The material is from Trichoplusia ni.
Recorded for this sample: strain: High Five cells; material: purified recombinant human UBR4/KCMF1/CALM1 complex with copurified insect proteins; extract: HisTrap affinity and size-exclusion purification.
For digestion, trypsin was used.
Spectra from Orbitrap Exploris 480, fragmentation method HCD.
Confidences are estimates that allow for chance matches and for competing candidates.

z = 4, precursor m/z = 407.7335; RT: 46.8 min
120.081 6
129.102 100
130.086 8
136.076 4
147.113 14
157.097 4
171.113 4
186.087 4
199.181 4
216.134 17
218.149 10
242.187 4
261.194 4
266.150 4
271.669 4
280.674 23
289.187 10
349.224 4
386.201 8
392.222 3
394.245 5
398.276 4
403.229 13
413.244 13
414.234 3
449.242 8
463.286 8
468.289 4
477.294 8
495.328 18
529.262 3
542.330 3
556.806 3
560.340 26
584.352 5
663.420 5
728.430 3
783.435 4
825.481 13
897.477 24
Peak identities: 129.102 (y1-H2O) | 130.086 (y1-NH3) | 147.113 (y1) | 157.097 (b3++) | 216.134 (b2) | 218.149 (y2) | 289.187 (y3) | 386.201 (y4-NH3) | 403.229 (y4) | 414.234 (b4) | 529.262 (b5) | 556.806 (b10++)
Sequence: SKPTDIRLSNINAAK (almost certain, 99%)
Modifications: none
Molecular formula: C69H122N22O23
Cleavages seen: 9 of 14
Source protein: T-complex protein 1 subunit delta (LOC113497142, A0A7E5VVN0)
Protein positions: 21-35
Residues the ladder does not order: S1-K2, I6-N10